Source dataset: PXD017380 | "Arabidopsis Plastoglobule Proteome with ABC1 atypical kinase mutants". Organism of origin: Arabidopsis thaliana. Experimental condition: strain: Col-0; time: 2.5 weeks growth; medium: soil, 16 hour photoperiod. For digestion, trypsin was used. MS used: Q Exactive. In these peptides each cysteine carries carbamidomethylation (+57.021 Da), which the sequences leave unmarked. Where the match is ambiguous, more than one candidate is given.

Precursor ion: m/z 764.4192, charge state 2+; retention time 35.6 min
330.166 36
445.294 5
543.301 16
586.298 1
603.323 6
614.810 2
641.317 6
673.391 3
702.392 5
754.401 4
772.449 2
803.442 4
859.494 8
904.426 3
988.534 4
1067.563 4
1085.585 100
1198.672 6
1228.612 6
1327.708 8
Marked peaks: 673.391 y6+, 772.449 y7+, 859.494 y8+, 988.534 y9+, 1085.585 y10+, 543.301 y10++, 1198.672 y11+, 1327.708 y12+, 330.166 b3+, 1067.563 y10-H2O+, 641.317 internal-PESVEV
ID: SIEIPESVEVLGQK
Estimated probability: 99%
PTMs: none; Chemical formula: C67H114N16O24; Calculated monoisotopic mass: 1526.8192 Da; Backbone bonds with an ion: 7 of 13; Observed mass: 1526.824 Da; Peptide ends: one end was not made by the enzyme